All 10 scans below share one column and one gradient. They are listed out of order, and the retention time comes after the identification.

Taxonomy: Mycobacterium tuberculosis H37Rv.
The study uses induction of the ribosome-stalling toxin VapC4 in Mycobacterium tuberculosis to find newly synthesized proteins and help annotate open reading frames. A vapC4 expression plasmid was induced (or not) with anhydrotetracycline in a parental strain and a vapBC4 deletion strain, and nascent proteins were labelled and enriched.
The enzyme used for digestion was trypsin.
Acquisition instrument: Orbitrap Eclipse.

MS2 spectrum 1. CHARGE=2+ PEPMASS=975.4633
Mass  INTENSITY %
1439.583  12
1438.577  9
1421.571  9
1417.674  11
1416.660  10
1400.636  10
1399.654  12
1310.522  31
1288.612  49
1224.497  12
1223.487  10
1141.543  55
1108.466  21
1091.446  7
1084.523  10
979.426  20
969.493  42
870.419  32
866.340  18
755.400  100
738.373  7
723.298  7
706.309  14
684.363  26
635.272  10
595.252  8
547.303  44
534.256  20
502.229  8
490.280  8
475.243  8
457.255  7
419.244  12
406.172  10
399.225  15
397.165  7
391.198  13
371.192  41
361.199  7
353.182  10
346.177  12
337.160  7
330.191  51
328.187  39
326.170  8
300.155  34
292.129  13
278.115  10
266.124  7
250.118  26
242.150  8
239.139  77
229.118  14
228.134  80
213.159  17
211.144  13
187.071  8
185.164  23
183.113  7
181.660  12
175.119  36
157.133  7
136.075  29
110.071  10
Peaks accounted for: 175.119 (y1) | 419.244 (y3) | 490.280 (y4) | 547.303 (y5) | 684.363 (y6) | 755.400 (y7) | 870.419 (y8) | 969.493 (y9) | 1084.523 (y10) | 1141.543 (y11) | 1288.612 (y12) | 1416.660 (y13) | 371.192 (b3) | 534.256 (b4) | 738.373 (y7-NH3) | 1399.654 (y13-NH3) | 239.139 (b2-H2O) | 353.182 (b3-H2O) | 187.071 (internal DA) | 228.134 (internal IN) | 250.118 (internal NY-CO) | 266.124 (internal AHG) | 278.115 (internal NY) | 292.129 (internal YQ) | 337.160 (internal AHGA) | 391.198 (internal INY) | 397.165 (internal HGAM) | 406.172 (internal NYQ) | 110.071 (H immonium) | 136.075 (Y immonium) | 1417.674 (y13 13C)
Candidate: [+42.0106]-TINYQFGDVDAHGAMIR [confident, 99%]
Probable co-eluting peptide: VLDALQSDELC[+57.0215]AC[+57.0215]NWR/2 at m/z 975.45, with 213.159 (b2) | 328.187 (b3) | 361.199 (y2) | 399.225 (b4) | 475.243 (y3) | 635.272 (y4) | 706.309 (y5) | 866.340 (y6) | 979.426 (y7) | 1108.466 (y8) | 1223.487 (y9) | 1310.522 (y10) | 1438.577 (y11)
Elution time: 92.7 minutes

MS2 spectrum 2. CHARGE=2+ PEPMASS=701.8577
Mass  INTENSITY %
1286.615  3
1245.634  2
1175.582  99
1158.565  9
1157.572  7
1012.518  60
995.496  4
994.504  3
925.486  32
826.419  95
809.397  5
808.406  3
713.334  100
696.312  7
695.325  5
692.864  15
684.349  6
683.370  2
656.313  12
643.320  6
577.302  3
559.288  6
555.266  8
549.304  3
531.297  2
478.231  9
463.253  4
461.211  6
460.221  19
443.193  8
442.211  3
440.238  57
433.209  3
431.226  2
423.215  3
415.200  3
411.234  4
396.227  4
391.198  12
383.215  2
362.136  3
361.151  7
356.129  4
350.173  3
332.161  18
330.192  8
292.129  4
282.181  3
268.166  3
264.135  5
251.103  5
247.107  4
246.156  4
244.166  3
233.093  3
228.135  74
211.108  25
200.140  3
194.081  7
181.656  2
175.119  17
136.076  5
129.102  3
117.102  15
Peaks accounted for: 175.119 (y1) | 246.156 (y2) | 383.215 (y3) | 440.238 (y4) | 555.266 (y5) | 656.313 (y6) | 713.334 (y7) | 826.419 (y8) | 925.486 (y9) | 1012.518 (y10) | 1175.582 (y11) | 228.135 (b2) | 391.198 (b3) | 478.231 (b4) | 577.302 (b5) | 1157.572 (b11) | 423.215 (y4-NH3) | 695.325 (y7-H2O) | 696.312 (y7-NH3) | 808.406 (y8-H2O) | 809.397 (y8-NH3) | 994.504 (y10-H2O) | 995.496 (y10-NH3) | 1158.565 (y11-NH3) | 1286.615 (y12-NH3) | 643.320 (y12-H2O++) | 211.108 (b2-NH3) | 460.221 (b4-H2O) | 559.288 (b5-H2O) | 200.140 (a2) | 549.304 (a5) | 233.093 (internal YS-H2O) | 251.103 (internal YS) | 264.135 (internal QY-CO) | 292.129 (internal QY) | 332.161 (internal YSV-H2O) | 350.173 (internal YSV) | 463.253 (internal YSVI) | 136.076 (Y immonium)
Candidate: VQYSVIGTDGHAR [confident, 99%]
Elution time: 46.3 minutes

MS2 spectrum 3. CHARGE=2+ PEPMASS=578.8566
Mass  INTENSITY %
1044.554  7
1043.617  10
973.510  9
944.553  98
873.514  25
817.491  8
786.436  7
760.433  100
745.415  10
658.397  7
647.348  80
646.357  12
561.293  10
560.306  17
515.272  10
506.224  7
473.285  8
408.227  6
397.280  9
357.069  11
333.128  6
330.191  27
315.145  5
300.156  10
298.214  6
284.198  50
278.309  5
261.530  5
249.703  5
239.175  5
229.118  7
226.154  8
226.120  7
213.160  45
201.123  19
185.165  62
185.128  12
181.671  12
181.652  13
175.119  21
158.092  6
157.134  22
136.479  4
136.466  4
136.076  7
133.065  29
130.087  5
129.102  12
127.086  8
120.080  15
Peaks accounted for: 175.119 (y1) | 473.285 (y4) | 647.348 (y6) | 760.433 (y7) | 873.514 (y8) | 944.553 (y9) | 1043.617 (y10) | 213.160 (b2) | 284.198 (b3) | 397.280 (b4) | 158.092 (y1-NH3) | 185.165 (a2) | 157.134 (internal AI-CO) | 185.128 (internal AI) | 201.123 (internal LS) | 298.214 (internal AIL)
Candidate: IVAILSSAQVR [confident, 99%]
Elution time: 74.9 minutes

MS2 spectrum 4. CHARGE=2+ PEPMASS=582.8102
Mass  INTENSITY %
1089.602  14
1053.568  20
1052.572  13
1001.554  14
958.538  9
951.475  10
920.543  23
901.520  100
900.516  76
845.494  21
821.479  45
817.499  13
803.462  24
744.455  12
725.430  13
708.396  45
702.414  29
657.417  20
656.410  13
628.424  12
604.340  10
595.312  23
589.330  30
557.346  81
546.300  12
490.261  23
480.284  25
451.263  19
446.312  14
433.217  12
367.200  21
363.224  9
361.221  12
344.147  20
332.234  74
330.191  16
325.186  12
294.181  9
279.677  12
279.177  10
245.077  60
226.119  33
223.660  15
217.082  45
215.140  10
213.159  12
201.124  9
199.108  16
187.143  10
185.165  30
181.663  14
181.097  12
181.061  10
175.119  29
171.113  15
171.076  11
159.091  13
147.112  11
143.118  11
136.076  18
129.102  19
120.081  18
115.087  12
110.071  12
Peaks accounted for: 147.112 (y1) | 367.200 (y3) | 480.284 (y4) | 595.312 (y5) | 708.396 (y6) | 821.479 (y7) | 920.543 (y8) | 245.077 (b2) | 344.147 (b3) | 129.102 (y1-H2O) | 803.462 (y7-H2O) | 217.082 (a2) | 136.076 (Y immonium)
Candidate: DEVLLDIGYK [confident, 99%]
Elution time: 89.6 minutes

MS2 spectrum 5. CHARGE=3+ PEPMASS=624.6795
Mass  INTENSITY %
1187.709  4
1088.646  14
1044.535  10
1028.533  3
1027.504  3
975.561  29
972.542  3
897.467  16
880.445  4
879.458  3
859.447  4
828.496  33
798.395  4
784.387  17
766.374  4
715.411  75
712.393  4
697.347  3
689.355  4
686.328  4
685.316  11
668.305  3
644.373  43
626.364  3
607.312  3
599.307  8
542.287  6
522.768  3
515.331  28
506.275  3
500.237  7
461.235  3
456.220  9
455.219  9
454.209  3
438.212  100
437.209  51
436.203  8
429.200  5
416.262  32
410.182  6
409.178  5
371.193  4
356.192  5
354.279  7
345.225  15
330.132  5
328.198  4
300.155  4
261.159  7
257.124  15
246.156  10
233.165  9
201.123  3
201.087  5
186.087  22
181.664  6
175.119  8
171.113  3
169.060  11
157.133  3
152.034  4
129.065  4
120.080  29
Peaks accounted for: 175.119 (y1) | 246.156 (y2) | 345.225 (y3) | 416.262 (y4) | 515.331 (y5) | 644.373 (y6) | 715.411 (y7) | 828.496 (y8) | 975.561 (y9) | 1088.646 (y10) | 1187.709 (y11) | 186.087 (b2) | 257.124 (b3) | 356.192 (b4) | 685.316 (b7) | 784.387 (b8) | 897.467 (b9) | 1044.535 (b10) | 328.198 (y3-NH3) | 626.364 (y6-H2O) | 169.060 (b2-NH3) | 766.374 (b8-H2O) | 879.458 (b9-H2O) | 880.445 (b9-NH3) | 1027.504 (b10-NH3) | 171.113 (internal AV) | 201.087 (internal EA) | 233.165 (internal LF-CO) | 261.159 (internal LF) | 300.155 (internal AVE) | 330.132 (internal EEA) | 371.193 (internal AEVA) | 429.200 (internal AVEE) | 120.080 (F immonium)
Candidate: GQAVEEAVLFLAEVAVAR [confident, 99%]
Elution time: 127.7 minutes

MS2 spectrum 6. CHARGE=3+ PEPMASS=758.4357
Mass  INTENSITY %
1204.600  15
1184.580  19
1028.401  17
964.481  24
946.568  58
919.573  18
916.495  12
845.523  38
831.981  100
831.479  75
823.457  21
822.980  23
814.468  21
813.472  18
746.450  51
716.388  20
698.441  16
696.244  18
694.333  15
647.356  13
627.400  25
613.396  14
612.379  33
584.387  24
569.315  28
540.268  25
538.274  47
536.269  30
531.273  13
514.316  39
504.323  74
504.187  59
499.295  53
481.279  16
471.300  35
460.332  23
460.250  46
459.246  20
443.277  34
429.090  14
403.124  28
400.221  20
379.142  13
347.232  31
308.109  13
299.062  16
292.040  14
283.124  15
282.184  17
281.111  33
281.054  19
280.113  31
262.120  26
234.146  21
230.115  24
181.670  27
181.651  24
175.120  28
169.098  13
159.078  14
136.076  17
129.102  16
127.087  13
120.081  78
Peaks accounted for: 234.146 (y2) | 347.232 (y3) | 746.450 (y7) | 845.523 (y8) | 946.568 (y9) | 831.479 (y15++) | 159.078 (b2) | 230.115 (b3) | 400.221 (b5) | 499.295 (b6) | 612.379 (b7) | 919.573 (b10) | 129.102 (y1-H2O) | 481.279 (b6-H2O) | 471.300 (a6) | 584.387 (a7) | 569.315 (internal PPLFN) | 716.388 (internal PPLFNF) | 120.081 (F immonium) | 831.981 (y15++ 13C)
Candidate: TGALGVIPPLFNFTVSNVVLSK [confident, 99%]
Elution time: 125.1 minutes

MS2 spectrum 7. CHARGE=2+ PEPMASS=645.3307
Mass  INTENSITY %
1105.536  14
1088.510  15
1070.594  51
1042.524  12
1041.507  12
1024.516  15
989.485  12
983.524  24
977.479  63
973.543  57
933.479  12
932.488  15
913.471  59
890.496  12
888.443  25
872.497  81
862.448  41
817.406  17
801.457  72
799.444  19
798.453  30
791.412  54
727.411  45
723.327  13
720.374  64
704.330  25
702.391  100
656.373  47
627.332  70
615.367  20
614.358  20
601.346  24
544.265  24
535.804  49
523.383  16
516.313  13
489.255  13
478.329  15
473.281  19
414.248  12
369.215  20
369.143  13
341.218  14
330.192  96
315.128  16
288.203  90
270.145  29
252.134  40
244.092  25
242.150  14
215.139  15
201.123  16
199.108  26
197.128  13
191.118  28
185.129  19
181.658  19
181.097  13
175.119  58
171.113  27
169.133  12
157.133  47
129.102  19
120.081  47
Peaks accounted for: 175.119 (y1) | 288.203 (y2) | 516.313 (y4) | 720.374 (y6) | 791.412 (y7) | 862.448 (y8) | 977.479 (y9) | 1105.536 (y10) | 185.129 (b2) | 656.373 (y6-CH4SO) | 727.411 (y7-CH4SO) | 798.453 (y8-CH4SO) | 913.471 (y9-CH4SO) | 1088.510 (y10-NH3) | 544.265 (y10-H2O++) | 157.133 (a2) | 315.128 (internal QDA)
Candidate: ALQDAAGM[+15.9949]LDIR [confident, 99%]
Probable co-eluting peptide: AFPTAVTQAVQR/2 at m/z 644.86, with 473.281 (y4) | 601.346 (y5) | 702.391 (y6) | 801.457 (y7) | 872.497 (y8) | 973.543 (y9) | 1070.594 (y10)
Elution time: 67.8 minutes

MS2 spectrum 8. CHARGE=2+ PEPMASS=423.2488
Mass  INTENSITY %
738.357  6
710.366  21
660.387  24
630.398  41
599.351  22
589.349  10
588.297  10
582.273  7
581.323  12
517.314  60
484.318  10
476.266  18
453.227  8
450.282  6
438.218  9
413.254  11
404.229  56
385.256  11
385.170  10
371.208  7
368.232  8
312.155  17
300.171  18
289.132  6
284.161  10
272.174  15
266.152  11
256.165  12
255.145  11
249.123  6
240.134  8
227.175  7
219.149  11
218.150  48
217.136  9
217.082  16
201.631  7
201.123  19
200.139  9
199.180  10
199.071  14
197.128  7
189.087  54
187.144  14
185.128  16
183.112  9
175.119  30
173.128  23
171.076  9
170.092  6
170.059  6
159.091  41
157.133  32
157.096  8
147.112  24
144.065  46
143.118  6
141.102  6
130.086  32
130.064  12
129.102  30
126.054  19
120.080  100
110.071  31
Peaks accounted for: 175.119 (y1) | 272.174 (y2) | 385.256 (y3) | 484.318 (y4) | 599.351 (y5) | 255.145 (y2-NH3) | 368.232 (y3-NH3) | 219.149 (a2) | 120.080 (F immonium)
Candidate: FVDVLPR [confident, 98%]
Probable co-eluting peptide: ALAIAVMR/2 at m/z 422.76, with 185.128 (b2) | 256.165 (b3) | 476.266 (y4) | 589.349 (y5) | 660.387 (y6)
Elution time: 71.8 minutes

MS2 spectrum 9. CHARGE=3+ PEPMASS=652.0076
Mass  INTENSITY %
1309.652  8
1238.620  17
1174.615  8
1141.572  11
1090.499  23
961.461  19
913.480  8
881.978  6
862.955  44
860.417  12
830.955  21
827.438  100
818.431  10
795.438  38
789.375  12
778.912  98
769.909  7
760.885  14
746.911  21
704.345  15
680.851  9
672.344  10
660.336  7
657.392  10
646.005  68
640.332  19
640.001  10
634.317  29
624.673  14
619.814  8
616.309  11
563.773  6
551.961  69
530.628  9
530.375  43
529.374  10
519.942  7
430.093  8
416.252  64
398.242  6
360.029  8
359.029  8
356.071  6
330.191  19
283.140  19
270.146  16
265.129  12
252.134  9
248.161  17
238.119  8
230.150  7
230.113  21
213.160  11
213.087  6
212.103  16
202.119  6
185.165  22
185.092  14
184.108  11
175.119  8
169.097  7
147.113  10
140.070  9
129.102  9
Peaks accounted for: 147.113 (y1) | 248.161 (y2) | 416.252 (y4) | 657.392 (y6) | 680.851 (y12++) | 778.912 (y14++) | 827.438 (y15++) | 551.961 (y15+++) | 862.955 (y16++) | 913.480 (y17++) | 230.113 (b2) | 129.102 (y1-H2O) | 230.150 (y2-H2O) | 398.242 (y4-H2O) | 746.911 (y14-CH4SO++) | 769.909 (y14-H2O++) | 795.438 (y15-CH4SO++) | 818.431 (y15-H2O++) | 830.955 (y16-CH4SO++) | 212.103 (b2-H2O) | 213.087 (b2-NH3) | 283.140 (b3-H2O) | 704.345 (b13-H2O++) | 760.885 (b14-H2O++) | 202.119 (a2) | 646.005 (precursor-H2O+++) | 169.097 (internal AP) | 252.134 (internal TAP-H2O) | 270.146 (internal TAP)
Candidate: QTAPPVRPM[+15.9949]TSDQLPATK [confident, 99%]
Elution time: 48.2 minutes

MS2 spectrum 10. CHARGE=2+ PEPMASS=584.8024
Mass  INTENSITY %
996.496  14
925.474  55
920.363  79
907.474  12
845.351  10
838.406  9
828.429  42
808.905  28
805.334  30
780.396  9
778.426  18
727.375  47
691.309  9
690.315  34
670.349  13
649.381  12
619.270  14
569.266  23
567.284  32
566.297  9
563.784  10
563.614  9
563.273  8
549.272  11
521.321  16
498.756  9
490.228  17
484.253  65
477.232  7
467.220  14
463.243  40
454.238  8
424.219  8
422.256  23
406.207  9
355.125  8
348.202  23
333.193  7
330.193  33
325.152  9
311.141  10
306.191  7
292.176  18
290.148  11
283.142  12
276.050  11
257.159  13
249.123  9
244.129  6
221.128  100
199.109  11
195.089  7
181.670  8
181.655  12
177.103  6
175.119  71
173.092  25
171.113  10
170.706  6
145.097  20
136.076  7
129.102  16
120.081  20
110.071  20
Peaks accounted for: 175.119 (y1) | 290.148 (y2) | 484.253 (y4) | 670.349 (y6) | 727.375 (y7) | 828.429 (y8) | 925.474 (y9) | 463.243 (y9++) | 996.496 (y10) | 498.756 (y10++) | 173.092 (b2) | 244.129 (b3) | 467.220 (y4-NH3) | 566.297 (y5-NH3) | 406.207 (y8-NH3++) | 907.474 (y9-H2O) | 454.238 (y9-H2O++) | 424.219 (b5-H2O) | 145.097 (a2)
Candidate: TAAPTGSVPPDR [confident, 99%]
Probable co-eluting peptide: TFDDAEAEDR/2 at m/z 584.74, with 249.123 (b2) | 490.228 (y4) | 619.270 (y5) | 805.334 (y7) | 920.363 (y8)
Elution time: 34.1 minutes